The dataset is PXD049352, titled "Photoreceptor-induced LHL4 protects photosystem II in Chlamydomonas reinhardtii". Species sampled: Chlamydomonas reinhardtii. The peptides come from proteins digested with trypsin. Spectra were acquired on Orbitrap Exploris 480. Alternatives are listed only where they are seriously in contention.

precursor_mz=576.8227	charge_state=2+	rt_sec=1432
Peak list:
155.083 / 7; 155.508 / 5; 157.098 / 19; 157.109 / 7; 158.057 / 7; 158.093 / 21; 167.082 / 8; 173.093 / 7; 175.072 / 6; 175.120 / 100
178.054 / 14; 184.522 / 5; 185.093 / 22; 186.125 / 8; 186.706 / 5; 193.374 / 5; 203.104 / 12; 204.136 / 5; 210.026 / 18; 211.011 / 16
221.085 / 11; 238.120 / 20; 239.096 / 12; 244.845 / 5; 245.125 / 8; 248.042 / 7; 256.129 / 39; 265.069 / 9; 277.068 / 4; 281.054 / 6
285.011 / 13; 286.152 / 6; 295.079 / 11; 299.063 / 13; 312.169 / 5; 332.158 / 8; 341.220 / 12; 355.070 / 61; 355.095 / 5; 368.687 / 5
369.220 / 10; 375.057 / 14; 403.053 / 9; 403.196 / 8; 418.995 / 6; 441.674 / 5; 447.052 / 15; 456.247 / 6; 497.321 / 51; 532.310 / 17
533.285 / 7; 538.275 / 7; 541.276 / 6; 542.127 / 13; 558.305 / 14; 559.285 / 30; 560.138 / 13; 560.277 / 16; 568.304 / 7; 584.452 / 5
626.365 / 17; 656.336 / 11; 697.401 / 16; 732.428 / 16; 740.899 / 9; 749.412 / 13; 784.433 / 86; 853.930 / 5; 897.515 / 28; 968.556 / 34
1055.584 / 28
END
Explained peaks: y4 = 497.321; y5 +E = 626.365; y6 +A = 697.401; y7 +S = 784.433; y8 +L = 897.515; y9 +A = 968.556; y10 +S = 1055.584; b2 +PS = 185.093; b3 +A = 256.129; b5 +LS = 456.247; b2-H2O = 167.082; b3-H2O = 238.120; a2 = 157.098; parent-NH3^2 = 568.304
ID: PSALSAEPPRK
Confidence: near certain
Competing matches: none
Elemental formula: C50H85N15O16
Monoisotopic mass: 1151.6299 Da
Precursor error: +0.8 ppm
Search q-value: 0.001
Source protein: Uncharacterized protein (CHLRE_13g567600v5, A8HRZ4)
Protein's organism: Chlamydomonas reinhardtii
Neutral mass: 1151.631 Da
Order not shown by the fragments: P8-K11